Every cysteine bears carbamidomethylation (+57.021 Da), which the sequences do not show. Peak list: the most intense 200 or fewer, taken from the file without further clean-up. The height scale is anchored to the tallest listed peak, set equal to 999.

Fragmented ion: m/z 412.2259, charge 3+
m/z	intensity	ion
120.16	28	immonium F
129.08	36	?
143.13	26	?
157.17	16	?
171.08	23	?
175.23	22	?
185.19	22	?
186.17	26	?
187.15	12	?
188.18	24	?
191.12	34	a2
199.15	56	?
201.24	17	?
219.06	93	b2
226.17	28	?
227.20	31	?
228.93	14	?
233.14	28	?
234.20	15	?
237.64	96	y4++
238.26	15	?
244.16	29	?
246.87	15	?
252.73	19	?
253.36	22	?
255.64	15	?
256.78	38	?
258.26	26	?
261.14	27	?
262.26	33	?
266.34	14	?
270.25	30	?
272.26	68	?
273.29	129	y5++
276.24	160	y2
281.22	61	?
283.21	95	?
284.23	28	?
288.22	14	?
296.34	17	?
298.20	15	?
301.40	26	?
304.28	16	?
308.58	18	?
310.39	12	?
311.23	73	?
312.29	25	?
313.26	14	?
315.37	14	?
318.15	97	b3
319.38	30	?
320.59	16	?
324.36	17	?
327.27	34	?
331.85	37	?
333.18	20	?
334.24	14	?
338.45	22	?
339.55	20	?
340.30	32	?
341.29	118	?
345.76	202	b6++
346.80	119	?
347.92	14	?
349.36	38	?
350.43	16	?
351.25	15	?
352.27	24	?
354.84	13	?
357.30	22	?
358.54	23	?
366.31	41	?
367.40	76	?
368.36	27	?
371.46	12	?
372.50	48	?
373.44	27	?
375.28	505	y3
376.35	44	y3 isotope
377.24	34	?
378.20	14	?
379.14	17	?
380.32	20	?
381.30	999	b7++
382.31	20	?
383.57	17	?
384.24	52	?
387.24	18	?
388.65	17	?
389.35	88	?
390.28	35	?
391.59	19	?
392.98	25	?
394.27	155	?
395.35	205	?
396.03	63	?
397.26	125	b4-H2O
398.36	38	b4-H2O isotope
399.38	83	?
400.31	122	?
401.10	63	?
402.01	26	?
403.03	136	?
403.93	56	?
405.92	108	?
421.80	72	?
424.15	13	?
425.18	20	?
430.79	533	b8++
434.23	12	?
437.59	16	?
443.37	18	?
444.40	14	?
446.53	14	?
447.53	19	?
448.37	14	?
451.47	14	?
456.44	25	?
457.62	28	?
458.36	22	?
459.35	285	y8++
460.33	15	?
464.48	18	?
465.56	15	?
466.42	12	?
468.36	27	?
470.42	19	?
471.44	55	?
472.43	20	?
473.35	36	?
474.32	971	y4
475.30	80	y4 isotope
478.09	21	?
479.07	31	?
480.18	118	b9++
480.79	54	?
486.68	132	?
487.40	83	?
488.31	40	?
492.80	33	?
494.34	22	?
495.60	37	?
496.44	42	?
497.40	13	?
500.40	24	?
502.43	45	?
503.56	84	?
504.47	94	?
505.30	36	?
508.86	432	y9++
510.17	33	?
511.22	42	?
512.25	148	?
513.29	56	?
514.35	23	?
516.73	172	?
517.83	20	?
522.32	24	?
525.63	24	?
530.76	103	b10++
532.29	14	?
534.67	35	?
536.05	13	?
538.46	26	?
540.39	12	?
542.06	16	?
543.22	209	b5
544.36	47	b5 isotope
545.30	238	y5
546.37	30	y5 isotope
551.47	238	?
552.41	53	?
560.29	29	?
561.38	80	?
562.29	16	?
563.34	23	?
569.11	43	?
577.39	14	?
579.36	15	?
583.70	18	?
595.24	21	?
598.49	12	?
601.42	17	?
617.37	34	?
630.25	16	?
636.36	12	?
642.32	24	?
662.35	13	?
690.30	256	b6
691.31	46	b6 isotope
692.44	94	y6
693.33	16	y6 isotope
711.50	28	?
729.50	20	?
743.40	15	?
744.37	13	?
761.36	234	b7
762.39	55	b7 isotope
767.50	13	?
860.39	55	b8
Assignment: SMVPQFAVVTR
Reliability: 0.99
Other contenders: none in contention
Mods: none
Elemental formula: C55H91N15O15S
Calculated monoisotopic mass: 1233.6540 Da
Matched intensity: 51%
Backbone bonds with an ion: 8 of 10
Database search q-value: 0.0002
Precursor neutral mass: 1233.656 Da

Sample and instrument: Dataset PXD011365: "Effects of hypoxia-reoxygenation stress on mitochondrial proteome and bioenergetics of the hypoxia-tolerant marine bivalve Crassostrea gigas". The sample was taken from Magallana gigas. Sample details: material: gill mitochondria; extract: phosphoprotein-enriched mitochondrial proteins. The proteins underwent trypsin digestion. Fragment m/z values are accurate only to about 0.5.